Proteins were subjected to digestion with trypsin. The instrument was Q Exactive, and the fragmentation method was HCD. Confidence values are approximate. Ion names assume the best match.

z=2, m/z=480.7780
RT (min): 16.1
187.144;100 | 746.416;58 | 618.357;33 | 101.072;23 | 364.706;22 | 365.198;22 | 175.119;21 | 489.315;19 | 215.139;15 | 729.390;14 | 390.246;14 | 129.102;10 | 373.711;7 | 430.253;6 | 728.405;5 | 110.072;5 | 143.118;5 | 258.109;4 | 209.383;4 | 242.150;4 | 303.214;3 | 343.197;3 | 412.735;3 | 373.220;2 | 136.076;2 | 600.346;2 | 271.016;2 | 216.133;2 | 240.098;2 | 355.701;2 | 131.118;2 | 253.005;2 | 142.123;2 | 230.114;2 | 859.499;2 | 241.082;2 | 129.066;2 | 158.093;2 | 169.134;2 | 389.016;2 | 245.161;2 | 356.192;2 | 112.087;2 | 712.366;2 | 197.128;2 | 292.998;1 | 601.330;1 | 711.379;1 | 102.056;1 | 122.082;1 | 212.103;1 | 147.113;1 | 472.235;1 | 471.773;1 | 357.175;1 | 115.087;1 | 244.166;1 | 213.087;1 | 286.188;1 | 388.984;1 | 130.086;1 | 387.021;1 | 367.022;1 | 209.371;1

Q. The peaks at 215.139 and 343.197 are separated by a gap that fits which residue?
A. A difference of 128.058 is observed; it matches glutamine (Q), residue mass 128.059.

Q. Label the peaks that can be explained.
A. 101.072 imm(Q); 102.056 imm(E); 112.087 imm(R-NH3); 158.093 y1-NH3; 175.119 y1; 187.144 a2; 197.128 b2-H2O; 215.139 b2; 216.133 internal SK; 230.114 internal QE-CO; 240.098 internal QE-H2O; 242.150 internal LQ; 245.161 y4 2+; 258.109 internal QE; 286.188 y2-NH3; 303.214 y2; 343.197 b3; 357.175 internal QEV; 364.706 y6-H2O 2+; 365.198 y6-NH3 2+; 373.220 y3-NH3; 373.711 y6 2+; 390.246 y3; 430.253 y7 2+; 471.773 parent-H2O 2+; 489.315 y4; 600.346 y5-H2O; 601.330 y5-NH3; 618.357 y5; 728.405 y6-H2O; 729.390 y6-NH3; 746.416 y6; 859.499 y7

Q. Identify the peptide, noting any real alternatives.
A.
1. TLQEVSKR (99%)